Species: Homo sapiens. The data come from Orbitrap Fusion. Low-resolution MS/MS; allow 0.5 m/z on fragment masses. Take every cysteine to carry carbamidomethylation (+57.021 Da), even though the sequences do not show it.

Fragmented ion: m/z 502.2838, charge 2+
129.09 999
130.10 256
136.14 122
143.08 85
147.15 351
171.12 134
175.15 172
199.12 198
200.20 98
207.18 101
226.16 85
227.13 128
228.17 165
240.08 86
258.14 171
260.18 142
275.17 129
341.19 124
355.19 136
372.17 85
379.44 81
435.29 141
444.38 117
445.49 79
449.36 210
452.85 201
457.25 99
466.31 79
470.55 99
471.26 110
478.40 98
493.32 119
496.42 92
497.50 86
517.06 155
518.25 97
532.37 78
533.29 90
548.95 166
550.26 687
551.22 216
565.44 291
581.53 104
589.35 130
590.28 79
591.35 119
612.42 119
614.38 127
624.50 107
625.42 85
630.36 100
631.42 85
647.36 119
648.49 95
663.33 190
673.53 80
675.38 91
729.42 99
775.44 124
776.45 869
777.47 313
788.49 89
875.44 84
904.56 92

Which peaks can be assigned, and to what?
147.15 y1 +K; 275.17 y2 +Q; 550.26 y4 +CD; 663.33 y5 +L; 776.45 y6 +L; 904.56 y7 +K; 452.85 y7²⁺; 228.17 b2 +VK; 341.19 b3 +L; 614.38 b5 +LC; 729.42 b6 +D; 129.09 y1-H2O; 258.14 y2-NH3; 372.17 y3-H2O; 532.37 y4-H2O; 493.32 precursor-H2O²⁺; 551.22 y4 M+1; 777.47 y6 M+1

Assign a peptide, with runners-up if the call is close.
VKLLCDQK 99%

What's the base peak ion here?
The peak at m/z 129.09 is the ion y1-H2O, which here means the last residue (K), charge 1+ after loss of water.

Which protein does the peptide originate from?
Nuclear pore complex protein Nup88 (NUP88, Q99567), residues 591 to 598.

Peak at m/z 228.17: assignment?
The peak at m/z 228.17 is assigned to b2, which represents the first 2 residues (VK), charge 1+.